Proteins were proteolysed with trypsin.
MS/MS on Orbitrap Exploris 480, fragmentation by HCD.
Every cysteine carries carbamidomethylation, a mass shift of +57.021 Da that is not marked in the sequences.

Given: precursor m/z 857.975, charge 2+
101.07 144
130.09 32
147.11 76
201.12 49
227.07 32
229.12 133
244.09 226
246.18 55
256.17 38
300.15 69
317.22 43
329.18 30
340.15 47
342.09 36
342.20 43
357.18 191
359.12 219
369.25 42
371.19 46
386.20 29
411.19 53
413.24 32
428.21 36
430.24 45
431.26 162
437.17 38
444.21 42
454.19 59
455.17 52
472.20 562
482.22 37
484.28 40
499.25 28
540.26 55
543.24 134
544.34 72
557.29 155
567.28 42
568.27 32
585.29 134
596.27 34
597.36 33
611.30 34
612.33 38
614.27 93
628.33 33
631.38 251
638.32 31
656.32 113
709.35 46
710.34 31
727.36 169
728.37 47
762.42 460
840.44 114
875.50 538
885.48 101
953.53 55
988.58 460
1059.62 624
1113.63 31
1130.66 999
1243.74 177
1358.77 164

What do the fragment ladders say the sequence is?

Charge 2+ and m/z 857.975 put the neutral mass of the precursor at 1713.935 Da.

Stepping through the y ions from the C-terminus, beginning from water plus a proton (19.018):
y1 147.11: +128.09 = K
y2 246.18: +99.07 = V
y3 317.22: +71.04 = A
y4 431.26: +114.04 = N
y5 544.34: +113.08 = L/I
y6 631.38: +87.04 = S
y7 762.42: +131.04 = M
y8 875.50: +113.08 = L/I
y9 988.58: +113.08 = L/I
y10 1059.62: +71.04 = A
y11 1130.66: +71.04 = A
y12 1243.74: +113.08 = L/I
y13 1358.77: +115.03 = D
The whole peptide (MH+) lies 356.17 above the last y ion, matching a gap, left open

b ions, from the N-terminus, starting at a proton (1.007):
b2 229.12: +228.11 = a gap (could be D + L/I, or E + V, or M + P, in either order)
b3 357.18: +128.06 = Q
b4 472.20: +115.02 = D
b5 585.29: +113.09 = L/I
b6 656.32: +71.03 = A
b7 727.36: +71.04 = A
b8 840.44: +113.08 = L/I
b9 953.53: +113.09 = L/I

That gives <gap 228.11>QDLAALLMSLNAVK; these steps do not settle the rest. I and L are not distinguished.

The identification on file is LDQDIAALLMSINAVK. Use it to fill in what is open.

228.11 Da is LD, whose residues add up to 228.111.
The peptide's calculated mass is 1713.934 Da.

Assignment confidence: 0.99
Assignments: 101.07: imm(Q); 130.09: y(1)-NH3; 147.11: y(1); 201.12: a(2); 229.12: b(2); 244.09: internal DQ; 246.18: y(2); 256.17: internal IAA; 300.15: internal DIA; 317.22: y(3); 329.18: a(3); 340.15: b(3)-NH3; 357.18: b(3); 359.12: internal DQD; 369.25: internal IAAL; 371.19: internal DIAA; 386.20: internal SINA; 428.21: internal QDIA; 431.26: y(4); 444.21: a(4); 454.19: b(4)-H2O; 455.17: b(4)-NH3; 472.20: b(4); 544.34: y(5); 557.29: a(5); 567.28: b(5)-H2O; 585.29: b(5); 628.33: a(6); 631.38: y(6); 638.32: b(6)-H2O; 656.32: b(6); 709.35: b(7)-H2O; 727.36: b(7); 762.42: y(7); 840.44: b(8); 875.50: y(8); 953.53: b(9); 988.58: y(9); 1059.62: y(10); 1113.63: y(11)-NH3; 1130.66: y(11); 1243.74: y(12); 1358.77: y(13)